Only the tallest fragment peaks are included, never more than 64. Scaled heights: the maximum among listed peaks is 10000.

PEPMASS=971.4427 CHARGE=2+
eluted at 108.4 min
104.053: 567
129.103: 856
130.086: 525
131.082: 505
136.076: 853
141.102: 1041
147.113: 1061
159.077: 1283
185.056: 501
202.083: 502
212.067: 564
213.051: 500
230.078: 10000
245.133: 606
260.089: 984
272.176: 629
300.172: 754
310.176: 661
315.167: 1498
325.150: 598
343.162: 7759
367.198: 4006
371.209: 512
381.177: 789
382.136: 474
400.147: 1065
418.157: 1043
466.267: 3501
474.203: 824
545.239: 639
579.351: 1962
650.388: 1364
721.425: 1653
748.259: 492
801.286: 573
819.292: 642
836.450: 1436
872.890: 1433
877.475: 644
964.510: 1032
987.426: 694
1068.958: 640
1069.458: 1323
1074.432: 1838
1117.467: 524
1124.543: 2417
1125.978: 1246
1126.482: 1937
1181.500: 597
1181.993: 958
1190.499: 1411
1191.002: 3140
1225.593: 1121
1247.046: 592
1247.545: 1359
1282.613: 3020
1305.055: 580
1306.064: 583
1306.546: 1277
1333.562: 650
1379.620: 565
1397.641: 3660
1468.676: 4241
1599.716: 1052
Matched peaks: 104.053 immonium M; 129.103 y1-H2O; 130.086 y1-NH3; 131.082 int GT-CO; 136.076 immonium Y; 147.113 y1; 159.077 int GT; 202.083 a2; 212.067 b2-H2O; 213.051 b2-NH3; 230.078 b2; 245.133 int LM; 310.176 y2; 315.167 a3; 325.150 b3-H2O; 343.162 b3; 367.198 y3; 466.267 y4; 474.203 b4; 545.239 b5; 579.351 y5; 650.388 y6; 721.425 y7; 836.450 y8; 964.510 y9; 1124.543 y10; 1225.593 y11; 1282.613 y12; 1379.620 y13-H2O; 1397.641 y13; 1468.676 y14; 1599.716 y15
Ranked matches: {"DNLMADGTC(cam)QDAAIVGYK": 0.99}
Molecular formula: C80H128N22O30S2
Calculated mass: 1940.8608 Da
Precursor error: +5.2 ppm
Share of listed intensity explained: 66%
Source protein: Profilin-1 (PFN1, P07737)
Position in protein: 9-26
Precursor neutral mass: 1940.871 Da
Stretches of unproven order: D1-N2

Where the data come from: Sample origin: Homo sapiens. Conditions of this sample: material: stimulated saliva; extract: LysC and trypsin digest; method: nano-LC C18 reversed phase, Q Exactive HF, top12 DDA HCD. Fragmentation | HCD.